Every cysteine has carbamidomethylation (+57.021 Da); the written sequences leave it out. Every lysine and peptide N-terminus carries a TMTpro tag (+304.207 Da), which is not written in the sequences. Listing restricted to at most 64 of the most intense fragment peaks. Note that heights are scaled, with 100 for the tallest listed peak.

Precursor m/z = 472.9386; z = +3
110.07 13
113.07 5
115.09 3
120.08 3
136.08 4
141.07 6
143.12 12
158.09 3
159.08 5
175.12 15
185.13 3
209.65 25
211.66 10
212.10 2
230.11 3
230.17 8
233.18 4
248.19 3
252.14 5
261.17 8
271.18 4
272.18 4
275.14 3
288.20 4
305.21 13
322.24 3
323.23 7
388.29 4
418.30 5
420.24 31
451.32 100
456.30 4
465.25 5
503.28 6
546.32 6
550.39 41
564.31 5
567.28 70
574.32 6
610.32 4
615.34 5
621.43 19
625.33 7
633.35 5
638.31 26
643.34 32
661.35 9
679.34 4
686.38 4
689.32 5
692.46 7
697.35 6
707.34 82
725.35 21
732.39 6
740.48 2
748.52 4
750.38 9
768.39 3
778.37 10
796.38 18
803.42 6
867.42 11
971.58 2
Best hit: DM[Oxidation]ASAAVK
Estimated probability: 99%
Error: +0.0 ppm | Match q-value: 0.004 | From protein: RNA 3'-terminal phosphate cyclase (RTCA, A0A9F2KTB3) | Position in protein: 204-211 | Protein's organism: Python bivittatus | Stretches of unproven order: none
Assignments: 451.32 (y1) | 550.39 (y2) | 621.43 (y3) | 692.46 (y4) | 420.24 (b1) | 567.28 (b2) | 638.31 (b3) | 725.35 (b4) | 796.38 (b5) | 867.42 (b6) | 503.28 (b2-CH4SO) | 574.32 (b3-CH4SO) | 661.35 (b4-CH4SO) | 707.34 (b4-H2O) | 732.39 (b5-CH4SO) | 778.37 (b5-H2O) | 803.42 (b6-CH4SO) | 610.32 (a3) | 697.35 (a4) | 768.39 (a5) | 141.07 (internal AS-H2O) | 159.08 (internal AS) | 212.10 (internal ASA-H2O) | 230.11 (internal ASA) | 305.21 (cleaved tag)

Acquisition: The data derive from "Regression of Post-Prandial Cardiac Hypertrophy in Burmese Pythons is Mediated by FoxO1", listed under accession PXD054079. The sample analysed here came from Python bivittatus. The sample: material: heart ventricle tissue; mixed: pooled feeding timepoints (TMT multiplex). The peptides come from proteins digested with trypsin. Instrument of acquisition: Q Exactive HF-X. These are deconvoluted peaks, so an ion of higher charge, the precursor included, can appear at its 1+ m/z.